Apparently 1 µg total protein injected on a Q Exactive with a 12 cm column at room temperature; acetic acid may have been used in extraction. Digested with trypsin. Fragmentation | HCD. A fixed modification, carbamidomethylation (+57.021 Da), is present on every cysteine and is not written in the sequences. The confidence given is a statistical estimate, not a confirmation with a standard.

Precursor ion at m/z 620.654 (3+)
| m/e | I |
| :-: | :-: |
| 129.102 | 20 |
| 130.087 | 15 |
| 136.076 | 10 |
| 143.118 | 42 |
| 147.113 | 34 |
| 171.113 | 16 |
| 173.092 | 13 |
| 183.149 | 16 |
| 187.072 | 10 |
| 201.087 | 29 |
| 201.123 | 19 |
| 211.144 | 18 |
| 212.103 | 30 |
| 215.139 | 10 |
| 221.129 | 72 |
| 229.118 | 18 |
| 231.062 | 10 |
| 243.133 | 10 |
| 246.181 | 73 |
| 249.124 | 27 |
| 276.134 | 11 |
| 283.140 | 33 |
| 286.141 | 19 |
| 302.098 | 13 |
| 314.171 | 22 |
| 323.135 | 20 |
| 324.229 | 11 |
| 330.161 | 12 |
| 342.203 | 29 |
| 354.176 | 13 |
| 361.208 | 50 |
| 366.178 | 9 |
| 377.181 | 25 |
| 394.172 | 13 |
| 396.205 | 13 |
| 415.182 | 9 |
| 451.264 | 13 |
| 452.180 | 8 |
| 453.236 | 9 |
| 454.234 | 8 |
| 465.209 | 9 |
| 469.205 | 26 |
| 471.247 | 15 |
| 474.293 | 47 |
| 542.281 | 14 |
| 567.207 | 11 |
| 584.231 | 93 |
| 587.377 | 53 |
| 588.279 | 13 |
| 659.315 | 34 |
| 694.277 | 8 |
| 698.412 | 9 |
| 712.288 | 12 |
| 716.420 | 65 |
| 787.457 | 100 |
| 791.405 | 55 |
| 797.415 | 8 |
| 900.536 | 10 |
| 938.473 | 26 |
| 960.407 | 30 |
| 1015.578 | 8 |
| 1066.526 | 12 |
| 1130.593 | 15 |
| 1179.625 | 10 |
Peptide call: TFQPNAADDLAELLDVK
Chance of being right: 99%
Mods: none; Formula: C82H130N20O29; Theoretical neutral mass: 1858.9313 Da; Observed mass: 1858.940 Da; Residues whose order the peaks leave open: T1-F2, P4-N5
Assignments: 129.10: y1-H2O, 130.09: y1-NH3, 147.11: y1, 173.09: int(AE-CO), 187.07: int(AD), 201.09: int(AE), 201.12: int(DL-CO), 212.10: int(PN), 215.14: int(EL-CO), 221.13: a2, 229.12: int(DL), 231.06: int(DD), 243.13: int(EL), 246.18: y2, 249.12: b2, 276.13: int(FQ), 283.14: int(PNA), 302.10: int(ADD), 314.17: int(LAE), 342.20: int(LLD), 354.18: int(PNAA), 361.21: y3, 377.18: b3, 415.18: int(ADDL), 469.21: int(PNAAD), 471.25: int(ELLD), 474.29: y4, 584.23: int(PNAADD), 587.38: y5, 588.28: b5, 659.32: b6, 698.41: y6-H2O, 716.42: y6, 787.46: y7, 797.42: y15-H2O++, 900.54: y8, 960.41: b9, 1130.59: y10